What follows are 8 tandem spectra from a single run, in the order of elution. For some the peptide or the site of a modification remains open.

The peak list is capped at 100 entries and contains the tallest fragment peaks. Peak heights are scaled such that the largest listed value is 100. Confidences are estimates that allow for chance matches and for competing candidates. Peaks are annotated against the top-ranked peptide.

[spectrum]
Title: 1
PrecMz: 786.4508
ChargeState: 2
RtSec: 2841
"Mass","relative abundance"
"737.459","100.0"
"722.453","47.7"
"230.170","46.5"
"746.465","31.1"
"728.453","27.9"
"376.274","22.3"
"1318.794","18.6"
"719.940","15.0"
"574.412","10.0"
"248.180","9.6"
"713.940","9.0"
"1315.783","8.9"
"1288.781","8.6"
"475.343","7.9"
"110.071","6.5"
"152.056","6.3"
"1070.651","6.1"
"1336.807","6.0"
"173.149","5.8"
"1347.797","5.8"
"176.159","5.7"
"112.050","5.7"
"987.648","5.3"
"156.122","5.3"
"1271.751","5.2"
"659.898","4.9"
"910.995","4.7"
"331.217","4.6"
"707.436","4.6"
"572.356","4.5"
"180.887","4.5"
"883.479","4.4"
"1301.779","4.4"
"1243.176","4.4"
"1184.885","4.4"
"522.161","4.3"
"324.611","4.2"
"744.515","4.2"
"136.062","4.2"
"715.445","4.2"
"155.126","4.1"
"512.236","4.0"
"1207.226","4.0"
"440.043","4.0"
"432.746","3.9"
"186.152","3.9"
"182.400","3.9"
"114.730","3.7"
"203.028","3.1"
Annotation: y1 = 376.274; y2 = 475.343; y3 = 574.412; y5 = 744.515; y7 = 987.648; b1 = 331.217; y9-H3PO4 2+ = 572.356; precursor-H3PO4 2+ = 737.459; intact tag = 230.170
Matches:
1. (tmt)-TSS(ph)SRAVVVK(tmt) (0.60)
2. (tmt)-TS(ph)SSRAVVVK(tmt) (0.35)

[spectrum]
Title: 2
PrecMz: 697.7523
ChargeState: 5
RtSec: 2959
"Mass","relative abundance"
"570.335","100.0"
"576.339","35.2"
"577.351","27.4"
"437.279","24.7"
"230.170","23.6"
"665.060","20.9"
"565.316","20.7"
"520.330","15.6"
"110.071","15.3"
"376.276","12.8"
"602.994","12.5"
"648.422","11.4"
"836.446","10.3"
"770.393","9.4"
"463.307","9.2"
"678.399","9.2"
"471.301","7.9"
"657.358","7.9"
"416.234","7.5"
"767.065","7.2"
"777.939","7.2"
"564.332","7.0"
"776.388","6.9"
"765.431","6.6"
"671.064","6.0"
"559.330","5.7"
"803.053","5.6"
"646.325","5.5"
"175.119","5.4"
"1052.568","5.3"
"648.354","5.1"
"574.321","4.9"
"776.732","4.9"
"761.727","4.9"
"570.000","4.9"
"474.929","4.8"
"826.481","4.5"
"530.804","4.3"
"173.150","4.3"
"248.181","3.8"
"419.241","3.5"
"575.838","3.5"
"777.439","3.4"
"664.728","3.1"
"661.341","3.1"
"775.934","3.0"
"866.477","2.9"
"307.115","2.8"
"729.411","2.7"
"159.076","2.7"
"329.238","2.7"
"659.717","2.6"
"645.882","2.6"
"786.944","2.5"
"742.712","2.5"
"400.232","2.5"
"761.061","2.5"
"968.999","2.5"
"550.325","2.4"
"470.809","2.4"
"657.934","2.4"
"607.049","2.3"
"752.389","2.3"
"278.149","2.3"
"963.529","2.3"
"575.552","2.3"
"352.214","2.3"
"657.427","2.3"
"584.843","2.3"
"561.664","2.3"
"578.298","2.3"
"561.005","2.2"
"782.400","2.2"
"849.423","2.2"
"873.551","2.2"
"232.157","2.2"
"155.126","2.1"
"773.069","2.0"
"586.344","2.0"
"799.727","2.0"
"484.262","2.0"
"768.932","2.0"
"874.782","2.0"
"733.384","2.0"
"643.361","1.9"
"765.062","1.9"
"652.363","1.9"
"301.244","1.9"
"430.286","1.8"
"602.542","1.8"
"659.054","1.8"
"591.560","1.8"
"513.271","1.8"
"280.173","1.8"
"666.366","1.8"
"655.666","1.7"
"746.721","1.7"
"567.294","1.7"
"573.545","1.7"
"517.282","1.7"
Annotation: y1 = 376.276; y2 = 463.307; y2 2+ = 232.157; y3 = 520.330; y4 = 577.351; y5 = 678.399; y6 = 765.431; y7 = 866.477; y8 = 963.529; y17 2+ = 968.999; b2 = 416.234; b3 = 517.282; b4 = 646.325; b6 2+ = 530.804; y4-H2O 2+ = 280.173; b7-H3PO4 2+ = 565.316; b9-H3PO4 2+ = 657.358; imm(H) = 110.071; intact tag = 230.170
Matches:
1. (tmt)-ADTEGK(tmt)S(ph)PSHSSSNRPFTPPTSTGGSK(tmt) (0.70)
2. (tmt)-ADTEGK(tmt)SPS(ph)HSSSNRPFTPPTSTGGSK(tmt) (0.15)
3. (tmt)-ADTEGK(tmt)SPSHSSSNRPFT(ph)PPTSTGGSK(tmt) (0.05)

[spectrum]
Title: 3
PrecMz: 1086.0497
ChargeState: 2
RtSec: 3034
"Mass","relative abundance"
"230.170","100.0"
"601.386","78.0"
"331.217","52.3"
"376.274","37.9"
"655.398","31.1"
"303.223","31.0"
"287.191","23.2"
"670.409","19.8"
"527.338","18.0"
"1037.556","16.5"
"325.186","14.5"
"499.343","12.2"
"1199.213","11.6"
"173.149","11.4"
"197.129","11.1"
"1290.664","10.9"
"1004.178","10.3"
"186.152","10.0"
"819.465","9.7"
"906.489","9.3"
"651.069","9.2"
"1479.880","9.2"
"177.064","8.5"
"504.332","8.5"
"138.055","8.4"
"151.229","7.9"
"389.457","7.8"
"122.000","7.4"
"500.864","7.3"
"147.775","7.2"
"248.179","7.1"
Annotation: y1 = 376.274; y2 = 504.332; y3 = 601.386; b1 = 331.217; b3 = 527.338; b4 = 655.398; y4-H3PO4 = 670.409; a1 = 303.223; a3 = 499.343; int(PV) = 197.129; int(PVQ) = 325.186; intact tag = 230.170
Matches:
1. (tmt)-TPVQYSQQQNS(ph)PQK(tmt) (0.95)
Calculated monoisotopic mass: 2170.0825 Da | Mass error: +1.1 ppm

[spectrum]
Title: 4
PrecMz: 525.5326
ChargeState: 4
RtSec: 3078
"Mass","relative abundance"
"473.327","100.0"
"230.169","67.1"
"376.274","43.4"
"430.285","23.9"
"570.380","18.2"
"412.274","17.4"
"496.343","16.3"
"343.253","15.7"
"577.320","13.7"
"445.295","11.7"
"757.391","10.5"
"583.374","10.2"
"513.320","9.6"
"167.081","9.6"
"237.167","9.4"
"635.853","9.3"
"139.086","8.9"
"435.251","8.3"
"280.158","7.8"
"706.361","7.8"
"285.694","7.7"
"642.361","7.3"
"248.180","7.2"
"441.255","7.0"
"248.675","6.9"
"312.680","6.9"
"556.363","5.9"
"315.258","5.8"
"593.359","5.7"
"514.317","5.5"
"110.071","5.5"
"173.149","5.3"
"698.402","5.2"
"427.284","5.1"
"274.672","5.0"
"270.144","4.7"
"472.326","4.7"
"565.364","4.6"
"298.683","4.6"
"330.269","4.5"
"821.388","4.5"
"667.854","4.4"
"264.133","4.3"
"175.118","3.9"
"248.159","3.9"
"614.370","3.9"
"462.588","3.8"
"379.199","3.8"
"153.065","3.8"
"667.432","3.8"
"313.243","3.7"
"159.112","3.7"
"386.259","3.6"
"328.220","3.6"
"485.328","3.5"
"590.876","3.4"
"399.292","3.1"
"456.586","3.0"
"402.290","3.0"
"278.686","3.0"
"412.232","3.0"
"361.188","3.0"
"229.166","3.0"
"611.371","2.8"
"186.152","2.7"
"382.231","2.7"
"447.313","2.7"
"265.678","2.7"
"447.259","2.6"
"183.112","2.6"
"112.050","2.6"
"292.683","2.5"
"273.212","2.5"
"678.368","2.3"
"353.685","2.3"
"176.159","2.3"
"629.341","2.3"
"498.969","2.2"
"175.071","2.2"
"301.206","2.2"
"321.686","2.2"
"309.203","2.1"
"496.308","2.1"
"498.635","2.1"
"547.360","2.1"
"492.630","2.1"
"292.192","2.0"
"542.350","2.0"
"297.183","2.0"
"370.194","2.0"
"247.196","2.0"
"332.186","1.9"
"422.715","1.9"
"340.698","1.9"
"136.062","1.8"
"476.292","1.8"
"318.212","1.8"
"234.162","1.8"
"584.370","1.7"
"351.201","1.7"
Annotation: y1 = 376.274; y2 = 473.327; y2 2+ = 237.167; y3 = 570.380; y3 2+ = 285.694; y4 = 667.432; b1 = 343.253; b2 = 430.285; b3 = 577.320; b4 = 706.361; b5 = 821.388; y6-H3PO4 2+ = 547.360; y7-H3PO4 2+ = 590.876; b2-H2O = 412.274; b3-CH4SO = 513.320; b4-CH4SO = 642.361; b5-CH4SO = 757.391; b8-H3PO4 2+ = 667.854; a1 = 315.258; a2 = 402.290; a4 = 678.368; int(SK(tmt)-H2O) = 427.284; int(SK(tmt)) = 445.295; intact tag = 230.169
Matches:
1. (tmt)-LSM(ox)EDSK(tmt)S(ph)PPPK(tmt) (0.75)
2. (tmt)-LSM(ox)EDS(ph)K(tmt)SPPPK(tmt) (0.20)

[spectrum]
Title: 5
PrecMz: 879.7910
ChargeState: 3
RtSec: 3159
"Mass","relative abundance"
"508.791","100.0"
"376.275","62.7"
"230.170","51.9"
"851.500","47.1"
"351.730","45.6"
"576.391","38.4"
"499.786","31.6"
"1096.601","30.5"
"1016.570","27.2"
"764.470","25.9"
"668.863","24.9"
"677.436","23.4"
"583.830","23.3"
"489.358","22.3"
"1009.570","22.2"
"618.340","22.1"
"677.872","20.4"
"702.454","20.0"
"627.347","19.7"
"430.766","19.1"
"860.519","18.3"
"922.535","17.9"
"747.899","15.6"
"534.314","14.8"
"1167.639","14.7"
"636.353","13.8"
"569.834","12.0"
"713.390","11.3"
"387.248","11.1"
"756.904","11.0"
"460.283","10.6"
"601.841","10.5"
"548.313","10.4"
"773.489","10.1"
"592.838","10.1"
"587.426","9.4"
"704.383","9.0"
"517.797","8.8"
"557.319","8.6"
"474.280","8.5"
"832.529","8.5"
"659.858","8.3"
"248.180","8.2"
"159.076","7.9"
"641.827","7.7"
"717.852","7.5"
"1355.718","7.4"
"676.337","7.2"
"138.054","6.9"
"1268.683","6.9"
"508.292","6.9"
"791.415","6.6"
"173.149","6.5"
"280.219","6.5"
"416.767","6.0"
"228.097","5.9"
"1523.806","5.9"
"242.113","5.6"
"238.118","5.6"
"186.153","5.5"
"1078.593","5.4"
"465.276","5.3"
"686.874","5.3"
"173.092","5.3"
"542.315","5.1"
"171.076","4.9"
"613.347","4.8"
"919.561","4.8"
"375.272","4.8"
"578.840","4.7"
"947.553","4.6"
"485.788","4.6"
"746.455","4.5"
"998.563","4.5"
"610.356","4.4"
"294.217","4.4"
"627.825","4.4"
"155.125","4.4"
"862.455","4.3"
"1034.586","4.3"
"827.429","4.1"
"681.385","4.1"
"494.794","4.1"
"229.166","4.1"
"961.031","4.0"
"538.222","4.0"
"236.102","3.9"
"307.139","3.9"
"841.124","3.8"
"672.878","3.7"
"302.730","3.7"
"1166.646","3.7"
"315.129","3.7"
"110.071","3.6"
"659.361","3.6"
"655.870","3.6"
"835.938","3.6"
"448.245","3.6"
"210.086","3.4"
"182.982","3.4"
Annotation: y1 = 376.275; y2 = 489.358; y3 = 576.391; y4 = 677.436; y5 = 764.470; y6 = 851.500; y7 = 922.535; y8 = 1009.570; y9 = 1096.601; y10 = 1167.639; y11 = 1268.683; y12 = 1355.718; y14 = 1523.806; b1 = 587.426; b1 2+ = 294.217; b2 = 702.454; b2 2+ = 351.730; b3 = 773.489; b3 2+ = 387.248; b4 = 860.519; b4 2+ = 430.766; b5 = 947.553; b5 2+ = 474.280; b8 2+ = 641.827; y5-H2O = 746.455; y9-H2O = 1078.593; b5-H2O 2+ = 465.276; b6-H3PO4 = 1016.570; b6-H3PO4 2+ = 508.791; b7-H3PO4 2+ = 557.319; b8-H3PO4 2+ = 592.838; b9-H3PO4 2+ = 636.353; b9-H2O 2+ = 676.337; b10-H3PO4 2+ = 686.874; a4 = 832.529; a5 = 919.561; int(AS) = 159.076; int(TA) = 173.092; intact tag = 230.170
Matches:
1. (tmt)-K(tmt)DASSS(ph)PASTASSASSTSLK(tmt) (0.98)
Calculated monoisotopic mass: 2636.3515 Da | Mass error: -0.1 ppm

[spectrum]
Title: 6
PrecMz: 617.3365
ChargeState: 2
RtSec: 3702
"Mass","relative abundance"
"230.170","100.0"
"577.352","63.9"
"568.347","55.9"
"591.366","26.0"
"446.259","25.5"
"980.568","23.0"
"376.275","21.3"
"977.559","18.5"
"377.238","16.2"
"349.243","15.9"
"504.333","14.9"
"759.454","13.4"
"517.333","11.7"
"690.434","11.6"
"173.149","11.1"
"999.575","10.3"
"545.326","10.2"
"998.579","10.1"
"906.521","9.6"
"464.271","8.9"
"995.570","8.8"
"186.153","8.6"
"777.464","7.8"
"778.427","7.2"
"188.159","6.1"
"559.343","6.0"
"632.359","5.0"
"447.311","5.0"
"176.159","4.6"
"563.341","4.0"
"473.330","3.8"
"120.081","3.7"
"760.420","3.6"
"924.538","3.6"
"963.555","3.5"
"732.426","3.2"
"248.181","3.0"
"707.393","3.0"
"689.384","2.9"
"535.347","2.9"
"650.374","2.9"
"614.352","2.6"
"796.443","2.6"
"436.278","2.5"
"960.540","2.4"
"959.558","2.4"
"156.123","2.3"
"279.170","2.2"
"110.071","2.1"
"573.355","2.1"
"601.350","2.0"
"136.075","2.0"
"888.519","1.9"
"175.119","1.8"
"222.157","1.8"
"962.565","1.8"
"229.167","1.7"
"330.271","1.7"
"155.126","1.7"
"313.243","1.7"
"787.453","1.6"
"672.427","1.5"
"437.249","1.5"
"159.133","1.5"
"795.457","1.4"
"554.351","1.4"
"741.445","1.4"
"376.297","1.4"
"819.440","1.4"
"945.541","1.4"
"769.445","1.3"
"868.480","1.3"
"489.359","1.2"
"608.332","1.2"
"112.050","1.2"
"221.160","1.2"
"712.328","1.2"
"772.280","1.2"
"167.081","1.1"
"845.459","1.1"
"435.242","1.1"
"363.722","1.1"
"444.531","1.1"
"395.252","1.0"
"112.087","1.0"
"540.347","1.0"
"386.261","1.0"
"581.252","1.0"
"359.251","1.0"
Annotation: y1 = 376.275; y2 = 447.311; y3 = 504.333; y4 = 591.366; y5 = 690.434; b1 = 377.238; y1-NH3 = 359.251; y4-H2O = 573.355; y5-H2O = 672.427; y6-H3PO4 = 759.454; b2-H3PO4 = 446.259; b3-H3PO4 = 545.326; b4-H3PO4 = 632.359; b4-H2O = 712.328; b5-H3PO4 = 689.384; b6-H3PO4 = 760.420; a1 = 349.243; precursor-H3PO4 2+ = 568.347; precursor-H2O 2+ = 608.332; imm(F) = 120.081; intact tag = 230.170
Matches:
1. (tmt)-FS(ph)VSGAK(tmt) (0.98)
Calculated monoisotopic mass: 1232.6572 Da | Mass error: +1.0 ppm | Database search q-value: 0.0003

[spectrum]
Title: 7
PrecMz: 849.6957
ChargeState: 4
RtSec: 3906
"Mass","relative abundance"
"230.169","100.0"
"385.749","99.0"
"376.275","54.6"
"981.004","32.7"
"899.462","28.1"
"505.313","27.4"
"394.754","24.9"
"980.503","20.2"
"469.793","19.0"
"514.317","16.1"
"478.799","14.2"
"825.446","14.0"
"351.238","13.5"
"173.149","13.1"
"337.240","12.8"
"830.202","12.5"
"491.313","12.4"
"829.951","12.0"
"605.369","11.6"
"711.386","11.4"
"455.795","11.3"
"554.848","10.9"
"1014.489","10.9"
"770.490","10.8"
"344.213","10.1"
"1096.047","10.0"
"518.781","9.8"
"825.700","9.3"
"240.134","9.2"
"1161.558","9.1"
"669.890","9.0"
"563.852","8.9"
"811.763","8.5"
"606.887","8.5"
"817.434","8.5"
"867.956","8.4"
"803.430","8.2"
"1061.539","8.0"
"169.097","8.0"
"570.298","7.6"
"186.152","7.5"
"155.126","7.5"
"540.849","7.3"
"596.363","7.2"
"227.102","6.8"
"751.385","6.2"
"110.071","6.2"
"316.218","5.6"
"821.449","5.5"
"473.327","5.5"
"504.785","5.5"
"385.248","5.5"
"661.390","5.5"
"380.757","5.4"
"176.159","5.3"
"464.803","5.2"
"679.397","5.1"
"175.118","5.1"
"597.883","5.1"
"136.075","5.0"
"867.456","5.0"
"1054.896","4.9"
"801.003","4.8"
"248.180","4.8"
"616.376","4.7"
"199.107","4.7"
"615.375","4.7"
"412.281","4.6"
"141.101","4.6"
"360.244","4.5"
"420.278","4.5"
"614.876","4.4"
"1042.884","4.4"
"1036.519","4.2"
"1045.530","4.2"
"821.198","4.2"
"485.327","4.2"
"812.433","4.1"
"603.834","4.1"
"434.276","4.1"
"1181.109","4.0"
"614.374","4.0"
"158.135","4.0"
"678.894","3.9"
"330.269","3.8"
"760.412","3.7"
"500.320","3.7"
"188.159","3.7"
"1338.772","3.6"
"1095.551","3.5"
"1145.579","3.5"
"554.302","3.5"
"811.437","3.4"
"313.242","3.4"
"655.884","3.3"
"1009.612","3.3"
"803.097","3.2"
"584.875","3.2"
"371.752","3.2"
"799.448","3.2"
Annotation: y1 = 376.275; y4 = 711.386; y5 = 812.433; y6 = 899.462; y7 = 1014.489; y8 = 1161.558; y11 2+ = 867.456; y13 2+ = 980.503; y15 2+ = 1095.551; b1 = 344.213; b2 2+ = 351.238; b5 2+ = 518.781; b6 2+ = 554.302; b7 2+ = 603.834; y14-NH3 2+ = 1036.519; b3-H3PO4 = 770.490; b3-H3PO4 2+ = 385.749; b4-H3PO4 2+ = 434.276; b5-H3PO4 2+ = 469.793; b6-H3PO4 = 1009.612; b6-H3PO4 2+ = 505.313; b7-H3PO4 2+ = 554.848; b8-H3PO4 2+ = 605.369; b9-H3PO4 = 1338.772; b9-H3PO4 2+ = 669.890; a1 = 316.218; int(PAA) = 240.134; int(PETNK(tmt)) = 799.448; imm(Y) = 136.075; intact tag = 230.169; y11 2+ isotope = 867.956; y13 2+ isotope = 981.004
Matches:
1. (tmt)-NK(tmt)S(ph)PAAVTEPETNK(tmt)FDSTGYDK(tmt) (0.99)
Calculated monoisotopic mass: 3394.7469 Da | Mass error: +2.0 ppm

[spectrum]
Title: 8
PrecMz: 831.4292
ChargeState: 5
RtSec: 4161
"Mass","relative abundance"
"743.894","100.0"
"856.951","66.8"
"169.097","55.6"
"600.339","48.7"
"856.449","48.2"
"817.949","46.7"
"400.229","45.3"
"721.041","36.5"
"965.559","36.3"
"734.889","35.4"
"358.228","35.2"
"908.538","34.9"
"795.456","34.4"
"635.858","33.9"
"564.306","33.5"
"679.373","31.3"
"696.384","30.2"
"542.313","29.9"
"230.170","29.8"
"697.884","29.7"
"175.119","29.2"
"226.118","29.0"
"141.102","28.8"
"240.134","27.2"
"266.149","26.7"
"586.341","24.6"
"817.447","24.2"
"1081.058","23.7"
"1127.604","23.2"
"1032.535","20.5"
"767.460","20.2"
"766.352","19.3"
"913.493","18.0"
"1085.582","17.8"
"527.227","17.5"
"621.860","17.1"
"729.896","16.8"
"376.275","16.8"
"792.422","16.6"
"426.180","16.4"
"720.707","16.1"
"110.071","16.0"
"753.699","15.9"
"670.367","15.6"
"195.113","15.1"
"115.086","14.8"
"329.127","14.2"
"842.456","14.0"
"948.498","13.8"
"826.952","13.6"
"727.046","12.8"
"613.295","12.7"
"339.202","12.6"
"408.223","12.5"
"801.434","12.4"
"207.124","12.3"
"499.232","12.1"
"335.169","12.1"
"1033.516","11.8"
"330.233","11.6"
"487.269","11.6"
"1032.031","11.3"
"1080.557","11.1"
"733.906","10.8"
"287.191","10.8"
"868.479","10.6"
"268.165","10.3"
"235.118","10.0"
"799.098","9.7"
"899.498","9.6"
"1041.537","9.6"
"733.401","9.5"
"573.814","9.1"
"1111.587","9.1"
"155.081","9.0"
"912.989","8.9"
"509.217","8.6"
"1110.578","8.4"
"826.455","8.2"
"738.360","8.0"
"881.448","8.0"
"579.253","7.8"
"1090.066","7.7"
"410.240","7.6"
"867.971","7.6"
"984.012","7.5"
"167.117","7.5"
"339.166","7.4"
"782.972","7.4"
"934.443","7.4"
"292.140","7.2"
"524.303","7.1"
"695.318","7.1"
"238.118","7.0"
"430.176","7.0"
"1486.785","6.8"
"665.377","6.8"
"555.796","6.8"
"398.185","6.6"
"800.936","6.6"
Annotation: y1 = 175.119; y3 = 400.229; y11 2+ = 613.295; b1 = 287.191; b2 = 358.228; b4 = 542.313; b6 = 696.384; b7 = 795.456; b8 = 908.538; b9 = 965.559; b11 2+ = 600.339; b12 2+ = 635.858; b13 2+ = 679.373; b14 = 1486.785; b14 2+ = 743.894; b15 2+ = 792.422; b16 2+ = 856.449; b17 2+ = 912.989; y9-H3PO4 2+ = 487.269; y11-H3PO4 = 1127.604; y11-H3PO4 2+ = 564.306; y14-H3PO4 2+ = 697.884; y14-NH3 2+ = 738.360; y15-H3PO4 2+ = 733.401; y17-H3PO4 2+ = 817.447; y18-H3PO4 2+ = 867.971; y21-H3PO4 2+ = 1032.031; y22-H3PO4 2+ = 1080.557; b4-H2O = 524.303; b13-H2O 2+ = 670.367; b14-H2O 2+ = 734.889; a2 = 330.233; a7 = 767.460; int(AP-CO) = 141.102; int(PG) = 155.081; int(PP-CO) = 167.117; int(AP) = 169.097; int(PP) = 195.113; int(PH-CO) = 207.124; int(PQ) = 226.118; int(PH) = 235.118; int(PAA) = 240.134; int(APP) = 266.149; int(LGP) = 268.165; int(GPH) = 292.140; int(PAC(cam)) = 329.127; int(PSPG) = 339.166; int(PQL) = 339.202; int(PAAPA) = 408.223; int(PQLA) = 410.240; int(PPAC(cam)) = 426.180; int(PAC(cam)T) = 430.176; int(PPAC(cam)T) = 527.227; imm(H) = 110.071; intact tag = 230.170; y15-H3PO4 2+ isotope = 733.906; y17-H3PO4 2+ isotope = 817.949; b16 2+ isotope = 856.951; y18-H3PO4 2+ isotope = 868.479; b17 2+ isotope = 913.493; y21-H3PO4 2+ isotope = 1032.535; y22-H3PO4 2+ isotope = 1081.058
Matches:
1. (tmt)-GAPSPGVLGPHASEPQLAPPAC(cam)TPAAPAVPGPPGPRS(ph)PQR (0.99)
Calculated monoisotopic mass: 4152.0931 Da | Mass error: +4.0 ppm

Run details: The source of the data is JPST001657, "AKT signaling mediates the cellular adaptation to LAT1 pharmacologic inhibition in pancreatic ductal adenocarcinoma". Sampled organism(s): Homo sapiens. Proteolysis was carried out with trypsin. Measurements were performed with Q Exactive as the instrument.